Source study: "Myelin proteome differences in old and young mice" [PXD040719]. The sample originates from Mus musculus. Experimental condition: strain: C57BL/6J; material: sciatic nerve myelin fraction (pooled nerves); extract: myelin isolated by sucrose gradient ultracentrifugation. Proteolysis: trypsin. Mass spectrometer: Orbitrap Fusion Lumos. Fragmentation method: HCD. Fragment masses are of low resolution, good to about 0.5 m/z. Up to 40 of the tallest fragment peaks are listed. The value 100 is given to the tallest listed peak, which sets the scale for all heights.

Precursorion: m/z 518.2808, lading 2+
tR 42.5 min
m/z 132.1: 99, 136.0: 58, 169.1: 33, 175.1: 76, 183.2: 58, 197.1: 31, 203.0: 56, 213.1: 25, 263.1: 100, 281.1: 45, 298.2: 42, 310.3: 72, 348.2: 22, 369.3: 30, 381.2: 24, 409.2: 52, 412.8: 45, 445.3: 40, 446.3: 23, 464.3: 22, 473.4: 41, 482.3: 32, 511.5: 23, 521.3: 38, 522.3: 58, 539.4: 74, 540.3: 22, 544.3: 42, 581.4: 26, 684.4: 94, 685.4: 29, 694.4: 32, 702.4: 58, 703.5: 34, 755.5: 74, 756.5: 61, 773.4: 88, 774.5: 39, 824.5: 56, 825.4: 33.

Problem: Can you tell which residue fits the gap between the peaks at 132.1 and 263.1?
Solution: The residue matching the gap of 131.0 is methionine (M), residue mass 131.0.

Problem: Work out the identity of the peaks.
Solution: 132.1: y1 | 263.1: y2 | 539.4: b5 | 702.4: b6 | 773.4: b7 | 213.1: b2-NH3 | 521.3: b5-H2O | 684.4: b6-H2O | 136.0: imm(Y) | 540.3: b5 iso1 | 703.5: b6 iso1 | 774.5: b7 iso1

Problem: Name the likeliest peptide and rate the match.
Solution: QTPVLYAML
Probability correct: 99%